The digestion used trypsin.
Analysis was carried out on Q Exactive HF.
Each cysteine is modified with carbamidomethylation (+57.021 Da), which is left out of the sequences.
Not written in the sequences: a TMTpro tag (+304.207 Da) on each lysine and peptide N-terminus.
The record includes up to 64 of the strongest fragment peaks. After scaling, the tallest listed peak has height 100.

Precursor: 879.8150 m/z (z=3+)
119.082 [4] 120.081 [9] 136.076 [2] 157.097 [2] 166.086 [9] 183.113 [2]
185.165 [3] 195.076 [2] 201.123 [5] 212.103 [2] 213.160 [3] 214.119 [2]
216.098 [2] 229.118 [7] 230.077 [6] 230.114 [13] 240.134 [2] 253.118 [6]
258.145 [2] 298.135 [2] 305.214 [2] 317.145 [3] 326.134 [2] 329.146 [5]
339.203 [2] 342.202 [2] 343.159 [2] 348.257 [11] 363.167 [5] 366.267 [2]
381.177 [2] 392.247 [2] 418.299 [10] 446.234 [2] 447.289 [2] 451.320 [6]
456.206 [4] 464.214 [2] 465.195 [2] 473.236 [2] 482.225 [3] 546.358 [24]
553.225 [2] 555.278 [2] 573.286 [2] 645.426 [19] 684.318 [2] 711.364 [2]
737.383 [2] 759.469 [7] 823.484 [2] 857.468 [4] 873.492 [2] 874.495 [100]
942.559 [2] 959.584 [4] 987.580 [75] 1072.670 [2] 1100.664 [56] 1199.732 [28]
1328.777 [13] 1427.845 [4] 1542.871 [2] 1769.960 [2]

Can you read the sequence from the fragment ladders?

The precursor at m/z 879.8150 with charge 3+ has a neutral mass of 2636.423 Da.

y fragments, read from the C-terminus, starting with one water and one proton (19.018):
y1 166.086: +147.068 = F
y2 253.118: +87.032 = S
y3 381.177: +128.059 = Q
y4 482.225: +101.048 = T
y 737.383: +255.158 = a mass that would fit R + V
Mass difference, last y ion to MH+: 1900.05 = unidentified residues

b ladder as read from the N-terminus, with a proton (1.007) as the base:
b1 418.299: +417.292 = L/I with the terminal +304.21
b2 546.358: +128.059 = Q
b3 645.426: +99.068 = V
b4 759.469: +114.043 = N
b5 874.495: +115.026 = D
b6 987.580: +113.085 = L/I
b7 1100.664: +113.084 = L/I
b8 1199.732: +99.068 = V
b9 1328.777: +129.045 = E
b10 1427.845: +99.068 = V
b11 1542.871: +115.026 = D

Joining the ladders at b 1542.871 and y 737.383: 358.18 = unidentified residues

Putting the steps together: LQVNDLLVEVD[gap 358.18][gap 255.158]TQSF. This is not a full sequence. Any L could be I.

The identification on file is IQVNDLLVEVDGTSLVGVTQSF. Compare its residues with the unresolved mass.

The gap of 358.18 is GTSL, calculated 358.185.
The gap of 255.158 is VGV, calculated 255.158.
Total: 2636.423 Da calculated, 2636.423 Da from the precursor.

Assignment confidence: 0.99
Annotation:
120.081,imm F
157.097,int VG
166.086,y1
183.113,int SL-H2O
185.165,int LV-CO
201.123,int SL
212.103,int TQ-H2O
213.160,int LV
214.119,int VN
216.098,int QS
229.118,int DL
230.077,int ND
230.114,int TQ
240.134,int GVT-H2O
253.118,y2
258.145,int GVT
305.214,tag ion
317.145,int TQS
329.146,int VND
342.202,int DLL
343.159,int NDL
363.167,y3-H2O
381.177,y3
418.299,b1
464.214,y4-H2O
465.195,y4-NH3
482.225,y4
546.358,b2
645.426,b3
737.383,y7
759.469,b4
857.468,b5-NH3
874.495,b5
959.584,a6
987.580,b6
1072.670,a7
1100.664,b7
1199.732,b8
1328.777,b9
1427.845,b10
1542.871,b11
1769.960,b14-H2O